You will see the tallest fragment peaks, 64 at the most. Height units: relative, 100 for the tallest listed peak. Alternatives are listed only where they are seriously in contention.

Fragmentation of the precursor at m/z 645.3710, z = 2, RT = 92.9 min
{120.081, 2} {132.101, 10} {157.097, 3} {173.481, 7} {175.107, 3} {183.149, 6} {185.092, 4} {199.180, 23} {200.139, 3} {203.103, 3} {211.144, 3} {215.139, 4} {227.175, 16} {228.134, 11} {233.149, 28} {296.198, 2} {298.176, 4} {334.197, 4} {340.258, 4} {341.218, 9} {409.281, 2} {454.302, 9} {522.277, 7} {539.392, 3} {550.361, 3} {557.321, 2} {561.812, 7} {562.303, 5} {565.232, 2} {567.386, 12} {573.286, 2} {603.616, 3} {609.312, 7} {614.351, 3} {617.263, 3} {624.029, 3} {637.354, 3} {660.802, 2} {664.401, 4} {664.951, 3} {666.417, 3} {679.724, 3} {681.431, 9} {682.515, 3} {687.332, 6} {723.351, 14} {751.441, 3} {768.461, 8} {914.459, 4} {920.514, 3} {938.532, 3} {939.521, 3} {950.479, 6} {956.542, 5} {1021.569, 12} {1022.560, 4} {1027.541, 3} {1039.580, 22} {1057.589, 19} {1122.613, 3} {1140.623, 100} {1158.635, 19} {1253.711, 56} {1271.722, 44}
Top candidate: LLLNLNSSTTTL
Estimated confidence: 99%
Competing matches: -
PTMs: none
Chemical formula: C56H100N14O20
Precursor error: +2.8 ppm
Share of listed intensity explained: 64%
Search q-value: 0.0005
Taxon: Homo sapiens
Neutral mass: 1288.727 Da
Marked peaks:
{120.081, 2}[none] {132.101, 10}[y1] {157.097, 3}[none] {173.481, 7}[none] {175.107, 3}[int. TT-CO] {183.149, 6}[none] {185.092, 4}[int. TT-H2O] {199.180, 23}[a2] {200.139, 3}[int. LN-CO] {203.103, 3}[int. TT] {211.144, 3}[none] {215.139, 4}[y2-H2O] {227.175, 16}[b2] {228.134, 11}[int. LN] {233.149, 28}[y2] {296.198, 2}[none] {298.176, 4}[none] {334.197, 4}[y3] {340.258, 4}[b3] {341.218, 9}[int. LLN] {409.281, 2}[none] {454.302, 9}[b4] {522.277, 7}[y5] {539.392, 3}[a5] {550.361, 3}[b5-NH3] {557.321, 2}[none] {561.812, 7}[none] {562.303, 5}[none] {565.232, 2}[none] {567.386, 12}[b5] {573.286, 2}[none] {603.616, 3}[none] {609.312, 7}[y6] {614.351, 3}[none] {617.263, 3}[none] {624.029, 3}[none] {637.354, 3}[none] {660.802, 2}[none] {664.401, 4}[b6-NH3] {664.951, 3}[none] {666.417, 3}[none] {679.724, 3}[none] {681.431, 9}[b6] {682.515, 3}[none] {687.332, 6}[none] {723.351, 14}[y7] {751.441, 3}[b7-NH3] {768.461, 8}[b7] {914.459, 4}[none] {920.514, 3}[none] {938.532, 3}[b9-H2O] {939.521, 3}[b9-NH3] {950.479, 6}[y9] {956.542, 5}[b9] {1021.569, 12}[none] {1022.560, 4}[none] {1027.541, 3}[none] {1039.580, 22}[b10-H2O] {1057.589, 19}[b10] {1122.613, 3}[none] {1140.623, 100}[b11-H2O] {1158.635, 19}[b11] {1253.711, 56}[none] {1271.722, 44}[none]

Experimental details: The sample under study is from Homo sapiens. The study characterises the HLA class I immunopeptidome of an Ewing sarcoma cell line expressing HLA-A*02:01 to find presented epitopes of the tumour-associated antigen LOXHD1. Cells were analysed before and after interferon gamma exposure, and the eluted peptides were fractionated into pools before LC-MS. The sample: run type: fraction series; strain: SK-N-MC expressing HLA-A*02:01; material: cells; health: Ewing sarcoma; treatment: untreated; extract: HLA class I peptides (bb7.2 immunoprecipitation); fraction: 9. These peptides were analyzed without prior protease digestion. The spectra were recorded on Orbitrap Fusion.